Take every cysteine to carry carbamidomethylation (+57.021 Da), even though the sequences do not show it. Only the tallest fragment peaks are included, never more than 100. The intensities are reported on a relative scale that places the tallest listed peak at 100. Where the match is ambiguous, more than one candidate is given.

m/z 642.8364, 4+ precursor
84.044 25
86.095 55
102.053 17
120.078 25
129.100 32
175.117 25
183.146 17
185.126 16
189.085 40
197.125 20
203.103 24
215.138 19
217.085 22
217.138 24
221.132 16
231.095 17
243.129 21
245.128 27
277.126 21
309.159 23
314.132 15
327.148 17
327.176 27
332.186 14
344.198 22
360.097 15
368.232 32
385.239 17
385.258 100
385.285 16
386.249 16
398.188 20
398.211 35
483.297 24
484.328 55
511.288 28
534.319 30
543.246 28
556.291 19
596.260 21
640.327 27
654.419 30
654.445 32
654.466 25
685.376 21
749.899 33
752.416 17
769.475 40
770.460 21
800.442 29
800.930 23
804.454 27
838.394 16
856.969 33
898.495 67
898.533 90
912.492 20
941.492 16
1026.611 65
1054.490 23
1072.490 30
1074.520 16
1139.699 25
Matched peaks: 175.12 -> y1 +R; 385.26 -> y3 +PL; 484.33 -> y4 +V; 654.42 -> y6 +GI; 769.48 -> y7 +D; 385.24 -> y7^2; 898.50 -> y8 +E; 1026.61 -> y9 +K; 1139.70 -> y10 +I; 685.38 -> y12^2 +DD; 749.90 -> y13^2 +E; 856.97 -> y15^2 +LT; 217.09 -> b2 +SE; 314.13 -> b3 +P; 543.25 -> b5 +TQ; 368.23 -> y3-NH3; 752.42 -> y7-NH3; 912.49 -> y16-H2O^2; 596.26 -> b6-H2O; 838.39 -> b8-H2O; 189.09 -> a2; 84.04 -> imm. E-H2O; 86.10 -> imm. L/I
Sequences that fit:
  SEPTQALELTEDDIKEDGIVPLR, probability 0.99
Modified residues: none
Molecular formula: C110H182N28O42
Monoisotopic mass: 2567.2966 Da
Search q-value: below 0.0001

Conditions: Taxonomy: Homo sapiens. Sample conditions: strain: 414C2 induced pluripotent stem cell line; material: cells. Protein cleavage by trypsin. Tandem mass spectra were obtained on TripleTOF 5600.